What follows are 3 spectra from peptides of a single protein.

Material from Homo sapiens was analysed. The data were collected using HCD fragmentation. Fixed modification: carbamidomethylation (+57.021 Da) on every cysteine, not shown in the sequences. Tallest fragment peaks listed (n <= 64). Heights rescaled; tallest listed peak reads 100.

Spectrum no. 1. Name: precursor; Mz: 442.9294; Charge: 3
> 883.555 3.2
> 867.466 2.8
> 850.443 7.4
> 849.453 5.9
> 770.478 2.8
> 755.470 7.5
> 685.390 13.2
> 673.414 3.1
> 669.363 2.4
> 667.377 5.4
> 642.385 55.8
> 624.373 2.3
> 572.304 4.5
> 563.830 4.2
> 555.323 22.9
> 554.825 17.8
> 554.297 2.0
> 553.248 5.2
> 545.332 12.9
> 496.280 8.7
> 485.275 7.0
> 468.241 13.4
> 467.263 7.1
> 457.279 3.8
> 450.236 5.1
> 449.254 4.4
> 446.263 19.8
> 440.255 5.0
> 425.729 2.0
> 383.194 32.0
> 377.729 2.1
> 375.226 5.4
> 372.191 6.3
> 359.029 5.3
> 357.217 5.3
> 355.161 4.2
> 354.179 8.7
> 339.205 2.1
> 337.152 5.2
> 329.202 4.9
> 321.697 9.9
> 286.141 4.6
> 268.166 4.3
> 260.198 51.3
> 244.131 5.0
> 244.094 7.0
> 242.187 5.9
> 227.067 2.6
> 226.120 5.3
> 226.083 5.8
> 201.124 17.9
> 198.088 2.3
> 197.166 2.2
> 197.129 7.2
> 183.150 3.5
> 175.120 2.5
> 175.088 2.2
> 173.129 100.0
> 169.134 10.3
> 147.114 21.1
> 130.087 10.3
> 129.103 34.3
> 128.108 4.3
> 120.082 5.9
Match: SLQDKLPVADIK
Estimated confidence: high
Marked peaks: {"y1-H2O": 129.103, "y1-NH3": 130.087, "y1": 147.114, "int. PV-CO": 169.134, "a2": 173.129, "int. PV": 197.129, "b2": 201.124, "y2-H2O": 242.187, "int. QD": 244.094, "int. DK": 244.131, "y2": 260.198, "int. PVA": 268.166, "int. VAD": 286.141, "y6++": 321.697, "y3-H2O": 357.217, "int. QDK": 372.191, "y3": 375.226, "int. PVAD": 383.194, "y4": 446.263, "int. LQDK": 485.275, "int. PVADI": 496.280, "y5": 545.332, "b5-H2O": 554.297, "y10-H2O++": 554.825, "y10-H2O++ 13C": 555.323, "y10++": 563.830, "b5": 572.304, "y6-H2O": 624.373, "y6": 642.385, "b6-H2O": 667.377, "b6": 685.390, "y7": 755.470}

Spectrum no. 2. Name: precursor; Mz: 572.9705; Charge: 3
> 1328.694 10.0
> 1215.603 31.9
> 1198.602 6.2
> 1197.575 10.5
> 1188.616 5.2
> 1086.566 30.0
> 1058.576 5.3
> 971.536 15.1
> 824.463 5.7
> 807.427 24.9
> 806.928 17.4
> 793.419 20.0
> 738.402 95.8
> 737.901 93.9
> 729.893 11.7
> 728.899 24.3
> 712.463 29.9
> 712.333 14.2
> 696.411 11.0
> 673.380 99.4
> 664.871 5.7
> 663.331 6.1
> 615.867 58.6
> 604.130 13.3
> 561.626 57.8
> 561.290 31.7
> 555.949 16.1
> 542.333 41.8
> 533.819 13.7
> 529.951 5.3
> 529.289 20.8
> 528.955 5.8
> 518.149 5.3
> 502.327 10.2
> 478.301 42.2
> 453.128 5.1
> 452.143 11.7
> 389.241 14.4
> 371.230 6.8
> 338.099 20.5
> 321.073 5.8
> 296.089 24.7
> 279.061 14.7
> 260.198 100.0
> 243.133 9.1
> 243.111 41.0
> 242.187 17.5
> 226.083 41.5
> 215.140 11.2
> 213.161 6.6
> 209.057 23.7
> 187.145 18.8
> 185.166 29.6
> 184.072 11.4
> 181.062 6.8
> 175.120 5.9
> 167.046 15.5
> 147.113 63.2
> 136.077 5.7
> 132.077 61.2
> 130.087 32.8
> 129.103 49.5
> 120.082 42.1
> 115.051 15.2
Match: NQEDFQSRPILELK
Estimated confidence: high
Marked peaks: {"imm. F": 120.082, "y1-H2O": 129.103, "y1-NH3": 130.087, "y1": 147.113, "int. LE-CO": 215.140, "b2-NH3": 226.083, "y2-H2O": 242.187, "b2": 243.111, "int. LE": 243.133, "y2": 260.198, "y3-H2O": 371.230, "y3": 389.241, "y8++": 478.301, "y4": 502.327, "y9-NH3++": 533.819, "y9++": 542.333, "y10++": 615.867, "y11-NH3++": 664.871, "y11++": 673.380, "y6": 712.463, "y12-H2O++": 728.899, "y12++": 737.901, "y12++ 13C": 738.402, "y13-NH3++": 793.419, "b10-H2O": 1197.575}

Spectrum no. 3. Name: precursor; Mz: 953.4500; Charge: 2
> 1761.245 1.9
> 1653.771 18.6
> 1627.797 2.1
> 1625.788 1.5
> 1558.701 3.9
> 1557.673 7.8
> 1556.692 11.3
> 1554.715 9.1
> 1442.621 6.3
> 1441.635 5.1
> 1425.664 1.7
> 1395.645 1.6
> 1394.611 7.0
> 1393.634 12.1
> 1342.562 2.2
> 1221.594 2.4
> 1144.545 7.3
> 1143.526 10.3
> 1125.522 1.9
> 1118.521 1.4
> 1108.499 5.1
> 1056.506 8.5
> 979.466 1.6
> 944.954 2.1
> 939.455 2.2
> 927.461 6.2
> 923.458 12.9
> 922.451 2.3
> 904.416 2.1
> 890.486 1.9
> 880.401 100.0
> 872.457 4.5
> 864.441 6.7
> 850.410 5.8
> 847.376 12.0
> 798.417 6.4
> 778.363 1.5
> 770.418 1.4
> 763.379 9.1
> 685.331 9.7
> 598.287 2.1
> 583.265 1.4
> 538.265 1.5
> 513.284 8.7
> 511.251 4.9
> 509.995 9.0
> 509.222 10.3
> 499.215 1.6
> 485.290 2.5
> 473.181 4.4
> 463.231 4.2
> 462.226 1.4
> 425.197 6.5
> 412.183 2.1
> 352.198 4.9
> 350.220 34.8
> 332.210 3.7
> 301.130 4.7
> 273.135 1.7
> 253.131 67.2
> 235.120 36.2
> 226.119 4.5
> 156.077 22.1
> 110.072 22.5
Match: VLHYGDLEESPQGEVPH
Estimated confidence: fairly high
Marked peaks: {"imm. H": 110.072, "y1": 156.077, "int. PQ": 226.119, "y2-H2O": 235.120, "y2": 253.131, "int. HY-CO": 273.135, "int. HY": 301.130, "b3-H2O": 332.210, "b3": 350.220, "y3": 352.198, "int. PQGE": 412.183, "y4-H2O": 463.231, "int. HYGD": 473.181, "a4": 485.290, "int. PQGEV": 511.251, "b4": 513.284, "y5": 538.265, "b6": 685.331, "y7": 763.379, "a7": 770.418, "b7": 798.417, "y15++": 847.376, "y8": 850.410, "b8": 927.461, "p-NH3++": 944.954, "y9": 979.466, "b9": 1056.506, "y10": 1108.499, "b10-H2O": 1125.522, "b10": 1143.526, "y11": 1221.594, "y13": 1393.634, "b13": 1425.664, "b14": 1554.715, "y14": 1556.692, "a15": 1625.788, "b15": 1653.771}

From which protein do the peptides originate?
Engulfment and cell motility protein 1 (ELMO1, Q92556).

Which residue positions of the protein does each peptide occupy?
NQEDFQSRPILELK (524-537), VLHYGDLEESPQGEVPH (585-601), SLQDKLPVADIK (603-614).

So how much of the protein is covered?
Coverage: 43 of 727 residues, 6%.